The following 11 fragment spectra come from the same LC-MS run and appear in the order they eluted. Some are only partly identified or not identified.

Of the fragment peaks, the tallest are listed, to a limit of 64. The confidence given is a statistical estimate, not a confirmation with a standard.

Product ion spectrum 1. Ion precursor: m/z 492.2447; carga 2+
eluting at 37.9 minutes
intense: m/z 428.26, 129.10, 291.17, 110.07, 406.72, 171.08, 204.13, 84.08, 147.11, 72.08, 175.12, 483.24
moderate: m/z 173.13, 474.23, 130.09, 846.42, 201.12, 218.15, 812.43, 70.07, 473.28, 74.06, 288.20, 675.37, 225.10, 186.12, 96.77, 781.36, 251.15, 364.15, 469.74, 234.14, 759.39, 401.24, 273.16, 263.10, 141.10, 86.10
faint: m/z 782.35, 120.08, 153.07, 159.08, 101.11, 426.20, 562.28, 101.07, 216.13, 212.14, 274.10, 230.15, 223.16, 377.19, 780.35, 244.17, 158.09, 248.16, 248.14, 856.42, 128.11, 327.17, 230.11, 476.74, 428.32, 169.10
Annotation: y1 = 147.11, y7 = 759.39, y8 = 846.42, b2 = 225.10, y1-H2O = 129.10, y1-NH3 = 130.09, precursor-H2O 2+ = 483.24, Imm-P = 70.07, Imm-K-NH3 = 84.08, Imm-K = 101.11, Imm-H = 110.07
Sequence: HSGRPGGM[Carbamidomethyl]K
Confidence: very low
Other contenders: none

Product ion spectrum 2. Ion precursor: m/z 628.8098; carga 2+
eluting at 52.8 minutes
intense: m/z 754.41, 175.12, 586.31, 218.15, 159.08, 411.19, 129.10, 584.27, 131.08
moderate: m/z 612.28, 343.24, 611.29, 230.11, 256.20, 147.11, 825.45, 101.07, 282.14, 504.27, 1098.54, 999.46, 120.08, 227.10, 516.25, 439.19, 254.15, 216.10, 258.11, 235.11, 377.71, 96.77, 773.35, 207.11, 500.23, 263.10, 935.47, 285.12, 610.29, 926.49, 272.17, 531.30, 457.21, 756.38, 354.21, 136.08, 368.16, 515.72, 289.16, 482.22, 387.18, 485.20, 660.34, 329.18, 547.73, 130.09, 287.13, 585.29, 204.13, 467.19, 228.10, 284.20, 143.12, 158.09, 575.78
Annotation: y1 = 147.11, y2 = 218.15, y6 = 586.31, y7 2+ = 329.18, y8 = 754.41, y8 2+ = 377.71, y9 = 825.45, y10 = 926.49, y12 = 1098.54, y13 2+ = 585.29, b2 = 159.08, b3 = 216.10, y1-H2O = 129.10, y1-NH3 = 130.09, b6-H2O = 485.20, a2 = 131.08
Sequence: SAGS[Formyl]TAPAPEAAAK
Confidence: low
Other contenders: SAGST[Formyl]APAPEAAAK (very low)

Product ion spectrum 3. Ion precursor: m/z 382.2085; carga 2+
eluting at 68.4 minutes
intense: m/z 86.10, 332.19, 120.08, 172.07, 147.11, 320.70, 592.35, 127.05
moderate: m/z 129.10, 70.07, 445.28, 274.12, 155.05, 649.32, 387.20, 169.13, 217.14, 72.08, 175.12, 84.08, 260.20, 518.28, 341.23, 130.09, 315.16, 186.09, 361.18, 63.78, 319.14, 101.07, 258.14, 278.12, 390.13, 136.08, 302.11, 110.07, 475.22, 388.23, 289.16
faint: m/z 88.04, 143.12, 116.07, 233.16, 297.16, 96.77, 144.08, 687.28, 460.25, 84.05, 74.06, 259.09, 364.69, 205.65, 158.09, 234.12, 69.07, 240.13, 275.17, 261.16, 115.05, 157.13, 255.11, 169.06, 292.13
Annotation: y1 = 147.11, y2 = 275.17, y3 = 332.19, y4 = 445.28, y5 = 592.35, b2 = 172.07, b3 = 319.14, y1-H2O = 129.10, y1-NH3 = 130.09, y2-NH3 = 258.14, y3-NH3 = 315.16, b2-NH3 = 155.05, b3-NH3 = 302.11, a2 = 144.08, internal-GQ-CO = 158.09, internal-GQ = 186.09, internal-FL-CO = 233.16, internal-FL = 261.16, Imm-Q-NH3 = 84.05, Imm-K-NH3 = 84.08, Imm-L/I = 86.10, Imm-Q = 101.07, Imm-F = 120.08
Sequence: GNFLGQK
Confidence: very high
Other contenders: none
Cleavages seen: 5 of 6

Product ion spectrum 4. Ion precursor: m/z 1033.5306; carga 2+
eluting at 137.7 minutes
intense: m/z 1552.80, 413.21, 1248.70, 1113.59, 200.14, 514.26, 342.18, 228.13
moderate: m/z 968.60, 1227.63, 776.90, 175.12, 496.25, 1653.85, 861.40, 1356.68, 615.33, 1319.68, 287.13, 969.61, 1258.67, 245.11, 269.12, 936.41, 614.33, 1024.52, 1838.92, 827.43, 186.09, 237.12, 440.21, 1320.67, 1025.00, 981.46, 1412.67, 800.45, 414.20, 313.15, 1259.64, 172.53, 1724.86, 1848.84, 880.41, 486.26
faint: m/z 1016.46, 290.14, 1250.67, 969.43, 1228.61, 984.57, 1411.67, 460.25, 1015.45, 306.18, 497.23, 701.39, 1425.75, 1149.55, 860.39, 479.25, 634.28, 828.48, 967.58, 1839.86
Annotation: y1 = 175.12, y2 = 290.14, y4 = 460.25, y6 = 701.39, y7 = 800.45, y10 = 1113.59, y11 = 1227.63, y12 = 1356.68, y14 = 1552.80, y14 2+ = 776.90, y15 = 1653.85, y15 2+ = 827.43, y16 = 1724.86, y17 = 1838.92, b2 = 228.13, b3 = 342.18, b4 = 413.21, b5 = 514.26, b5-H2O = 496.25, b5-NH3 = 497.23, a2 = 200.14, precursor-H2O 2+ = 1024.52, precursor-NH3 2+ = 1025.00, internal-NA = 186.09, internal-NAT-H2O = 269.12, internal-NAT = 287.13, internal-PVEN = 440.21
Sequence: [Carbamidomethyl]-AVNATPVENPSEVQLAVDR
Confidence: moderate
Other contenders: none

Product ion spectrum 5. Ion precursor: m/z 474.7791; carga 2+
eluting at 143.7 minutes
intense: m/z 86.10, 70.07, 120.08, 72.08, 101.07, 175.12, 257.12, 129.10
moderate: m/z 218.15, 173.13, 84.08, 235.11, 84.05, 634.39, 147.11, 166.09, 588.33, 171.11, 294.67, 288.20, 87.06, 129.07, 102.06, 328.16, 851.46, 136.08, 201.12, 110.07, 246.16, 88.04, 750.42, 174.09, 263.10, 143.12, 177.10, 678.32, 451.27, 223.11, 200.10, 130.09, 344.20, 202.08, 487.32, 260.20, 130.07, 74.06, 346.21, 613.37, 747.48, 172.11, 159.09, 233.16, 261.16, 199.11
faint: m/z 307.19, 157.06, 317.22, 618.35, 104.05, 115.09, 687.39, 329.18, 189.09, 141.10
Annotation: y1 = 147.11, y2 = 260.20, y3 = 317.22, y5 = 487.32, y6 = 634.39, y7 = 747.48, b2 = 202.08, y1-H2O = 129.10, y1-NH3 = 130.09, a1 = 87.06, a2 = 174.09, Imm-V = 72.08, Imm-K-NH3 = 84.08, Imm-L/I = 86.10, Imm-F = 120.08
Sequence: NSLFAVGLK
Confidence: high
Other contenders: none
Cleavages seen: 6 of 8

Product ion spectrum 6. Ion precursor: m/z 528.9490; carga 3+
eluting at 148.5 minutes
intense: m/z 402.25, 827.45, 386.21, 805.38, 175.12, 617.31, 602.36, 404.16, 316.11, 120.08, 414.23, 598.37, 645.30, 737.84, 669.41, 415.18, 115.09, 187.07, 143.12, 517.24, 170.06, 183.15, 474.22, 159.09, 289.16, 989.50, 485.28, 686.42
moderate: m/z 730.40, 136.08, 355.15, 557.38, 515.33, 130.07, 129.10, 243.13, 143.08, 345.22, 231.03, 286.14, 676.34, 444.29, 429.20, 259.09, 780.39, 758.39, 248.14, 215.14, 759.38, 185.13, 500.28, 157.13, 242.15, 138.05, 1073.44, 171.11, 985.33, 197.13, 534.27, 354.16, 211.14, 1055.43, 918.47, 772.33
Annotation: y1 = 175.12, y5 = 617.31, y6 = 730.40, y7 = 827.45, y7 2+ = 414.23, b4 = 404.16, b5 = 517.24, b6 = 645.30, b7 = 758.39, internal-GAL = 242.15, Imm-F = 120.08
Sequence: [Carbamidomethyl]-AM[Oxidation]GALQIPIGTFHR
Confidence: moderate
Other contenders: none

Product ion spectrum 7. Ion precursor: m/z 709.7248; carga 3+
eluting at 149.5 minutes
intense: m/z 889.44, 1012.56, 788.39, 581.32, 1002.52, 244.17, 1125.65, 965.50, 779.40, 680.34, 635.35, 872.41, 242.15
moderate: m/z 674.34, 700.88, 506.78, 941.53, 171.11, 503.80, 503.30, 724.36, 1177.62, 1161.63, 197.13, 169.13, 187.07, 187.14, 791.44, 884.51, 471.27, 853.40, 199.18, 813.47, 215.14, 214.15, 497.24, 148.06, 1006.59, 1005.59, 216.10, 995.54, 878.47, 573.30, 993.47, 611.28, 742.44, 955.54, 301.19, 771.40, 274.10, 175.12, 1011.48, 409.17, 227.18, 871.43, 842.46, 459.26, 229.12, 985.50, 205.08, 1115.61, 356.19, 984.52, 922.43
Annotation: y2 = 244.17, y4 = 459.26, y5 = 573.30, y6 = 674.34, y7 = 788.39, y8 = 889.44, y9 = 1002.52, y10 = 1115.61, b2 = 171.11, b3 = 242.15, b7 = 742.44, b8 = 813.47, b9 = 884.51, b10 = 941.53, b10 2+ = 471.27, b11 = 1012.56, b11 2+ = 506.78, b12 = 1125.65, b18 2+ = 878.47, y8-H2O = 871.43, y8-NH3 = 872.41, y9-NH3 = 985.50, b11-NH3 = 995.54, a3 = 214.15, internal-IT-CO = 187.14, internal-IT-H2O = 197.13, internal-LI-CO = 199.18, internal-IT = 215.14, internal-TN = 216.10, internal-LI = 227.18
Sequence: AVAIMK[Carbamidomethyl]AAAGALITNTNSQPK
Confidence: low
Other contenders: AVAIM[Carbamidomethyl]KAAAGALITNTNSQPK (very low)

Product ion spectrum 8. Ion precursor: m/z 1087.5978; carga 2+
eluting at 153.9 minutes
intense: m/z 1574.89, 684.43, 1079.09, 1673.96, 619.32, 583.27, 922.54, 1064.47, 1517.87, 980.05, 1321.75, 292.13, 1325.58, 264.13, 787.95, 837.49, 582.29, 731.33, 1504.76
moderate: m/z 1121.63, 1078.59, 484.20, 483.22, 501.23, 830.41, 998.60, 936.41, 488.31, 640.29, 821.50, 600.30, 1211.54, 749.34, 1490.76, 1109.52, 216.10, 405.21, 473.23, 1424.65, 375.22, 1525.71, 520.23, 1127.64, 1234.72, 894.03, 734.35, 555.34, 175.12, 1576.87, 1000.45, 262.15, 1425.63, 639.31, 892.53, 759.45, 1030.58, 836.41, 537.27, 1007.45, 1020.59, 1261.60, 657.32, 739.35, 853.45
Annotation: y3 = 375.22, y4 = 488.31, y6 = 684.43, y7 = 821.50, y8 = 892.53, y9 = 1020.59, y10 = 1121.63, y11 = 1234.72, y12 = 1321.75, y14 = 1517.87, y14 2+ = 759.45, y15 = 1574.89, y15 2+ = 787.95, y16 = 1673.96, y16 2+ = 837.49, y17 2+ = 894.03, y18 2+ = 922.54, y19 2+ = 980.05, y20 2+ = 1030.58, b2 = 216.10, b5 = 501.23, b6 = 600.30, b7 = 657.32, b9 = 853.45, b15 = 1490.76, b5-H2O = 483.22, b5-NH3 = 484.20, b6-H2O = 582.29, b6-NH3 = 583.27, b7-H2O = 639.31, b7-NH3 = 640.29, b9-NH3 = 836.41, a5 = 473.23, precursor-H2O 2+ = 1078.59, precursor-NH3 2+ = 1079.09
Sequence: NTN[Deamidated]GIVGPVSLTQAHPVLVEK
Confidence: very high
Other contenders: none
Cleavages seen: 16 of 20

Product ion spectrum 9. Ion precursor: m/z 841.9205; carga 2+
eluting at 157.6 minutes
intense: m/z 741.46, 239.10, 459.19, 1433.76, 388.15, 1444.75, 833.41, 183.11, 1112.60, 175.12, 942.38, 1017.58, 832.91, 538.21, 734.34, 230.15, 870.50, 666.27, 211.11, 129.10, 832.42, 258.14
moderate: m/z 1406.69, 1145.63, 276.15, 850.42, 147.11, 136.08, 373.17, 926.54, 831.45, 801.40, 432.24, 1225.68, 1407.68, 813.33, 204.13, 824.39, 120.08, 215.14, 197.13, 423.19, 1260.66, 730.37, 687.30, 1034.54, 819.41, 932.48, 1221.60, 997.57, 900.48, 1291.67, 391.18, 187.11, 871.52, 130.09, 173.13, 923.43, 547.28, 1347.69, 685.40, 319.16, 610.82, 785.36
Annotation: y1 = 175.12, y8 = 734.34, y9 = 833.41, y10 = 932.48, y13 = 1221.60, b8 = 850.42, b8-H2O = 832.42, precursor-H2O 2+ = 832.91
Sequence: M[Oxidation]KSVSTTVVGAADSASR
Confidence: low
Other contenders: none

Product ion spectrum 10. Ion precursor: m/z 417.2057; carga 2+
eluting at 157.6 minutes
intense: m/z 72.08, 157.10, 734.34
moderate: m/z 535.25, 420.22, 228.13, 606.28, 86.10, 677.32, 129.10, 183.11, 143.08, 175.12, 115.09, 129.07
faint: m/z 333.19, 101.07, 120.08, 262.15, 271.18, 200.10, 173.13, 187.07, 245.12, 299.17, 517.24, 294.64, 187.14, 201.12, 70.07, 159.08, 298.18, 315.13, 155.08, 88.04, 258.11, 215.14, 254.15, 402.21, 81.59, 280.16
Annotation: y1 = 175.12, y2 = 262.15, y3 = 333.19, y4 = 420.22, y5 = 535.25, y6 = 606.28, y7 = 677.32, y8 = 734.34, b2 = 157.10, b3 = 228.13, b4 = 299.17, y2-NH3 = 245.12, y4-H2O = 402.21, y5-H2O = 517.24, y6-H2O 2+ = 294.64, a2 = 129.10, a4 = 271.18, internal-GA-CO = 101.07, internal-AA-CO = 115.09, internal-GA = 129.07, internal-AA = 143.08, internal-SA = 159.08, internal-AD = 187.07, internal-GAA = 200.10, internal-AAD = 258.11, internal-GAAD = 315.13, Imm-V = 72.08, Imm-D = 88.04
Sequence: VGAADSASR
Confidence: high
Other contenders: none
Cleavages seen: 8 of 8

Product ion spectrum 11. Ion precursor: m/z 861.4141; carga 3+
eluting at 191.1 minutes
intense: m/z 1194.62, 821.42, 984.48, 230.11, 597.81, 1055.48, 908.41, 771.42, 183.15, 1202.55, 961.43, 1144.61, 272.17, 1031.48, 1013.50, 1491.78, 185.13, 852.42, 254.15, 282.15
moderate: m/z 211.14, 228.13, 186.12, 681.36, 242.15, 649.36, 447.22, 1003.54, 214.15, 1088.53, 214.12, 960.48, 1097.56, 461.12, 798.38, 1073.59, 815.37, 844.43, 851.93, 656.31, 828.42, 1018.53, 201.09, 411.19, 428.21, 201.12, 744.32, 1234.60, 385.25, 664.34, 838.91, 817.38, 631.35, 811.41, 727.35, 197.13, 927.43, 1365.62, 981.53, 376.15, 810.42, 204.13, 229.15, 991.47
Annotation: y2 = 272.17, y3 = 385.25, y5 = 649.36, y7 = 821.42, y8 = 984.48, y9 = 1097.56, y10 = 1194.62, y10 2+ = 597.81, b3 = 428.21, b6 = 681.36, b7 = 828.42, y5-H2O = 631.35, b2-NH3 = 282.15, b3-NH3 = 411.19, b6-NH3 = 664.34, internal-PGV = 254.15
Sequence: [Carbamidomethyl]-QLEPGVFSGSEAEPLYGDTYLPR
Confidence: very low
Other contenders: QLE[Carbamidomethyl]PGVFSGSEAEPLYGDTYLPR (very low)

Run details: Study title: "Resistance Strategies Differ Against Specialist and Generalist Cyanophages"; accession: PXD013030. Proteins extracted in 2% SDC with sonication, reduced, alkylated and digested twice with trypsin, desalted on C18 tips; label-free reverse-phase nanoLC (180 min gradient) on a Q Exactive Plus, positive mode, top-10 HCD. Sample details: organism: Synechococcus; treatment: cyanophage infection. Protein digestion was performed with trypsin. Which fragmentation method? HCD.